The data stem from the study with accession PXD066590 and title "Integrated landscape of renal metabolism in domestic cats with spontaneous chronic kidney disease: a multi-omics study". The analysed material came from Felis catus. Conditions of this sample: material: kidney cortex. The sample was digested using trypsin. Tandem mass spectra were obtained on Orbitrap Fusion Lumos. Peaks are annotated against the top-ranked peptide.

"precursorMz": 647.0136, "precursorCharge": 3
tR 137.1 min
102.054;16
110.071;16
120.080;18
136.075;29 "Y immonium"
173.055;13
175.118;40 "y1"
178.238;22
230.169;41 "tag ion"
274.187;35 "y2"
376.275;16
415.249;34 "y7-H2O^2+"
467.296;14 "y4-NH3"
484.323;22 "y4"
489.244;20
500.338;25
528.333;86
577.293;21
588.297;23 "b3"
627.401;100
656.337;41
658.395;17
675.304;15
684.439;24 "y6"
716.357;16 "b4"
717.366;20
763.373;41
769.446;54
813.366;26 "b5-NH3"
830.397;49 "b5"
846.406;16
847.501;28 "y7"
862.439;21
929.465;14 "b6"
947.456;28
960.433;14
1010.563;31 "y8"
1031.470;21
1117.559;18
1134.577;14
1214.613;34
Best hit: [TMT6plex]-GWDQNVYYTVPLVR (99%)
Monoisotopic mass: 1938.0202 Da
Cleavages seen: 9 of 13
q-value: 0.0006
Protein: NIPSNAP domain-containing protein (NIPSNAP1, A0ABI7ZCK1)
Precursor neutral mass: 1938.019 Da
Residues whose order the peaks leave open: G1-D3, T9-V10, P11-L12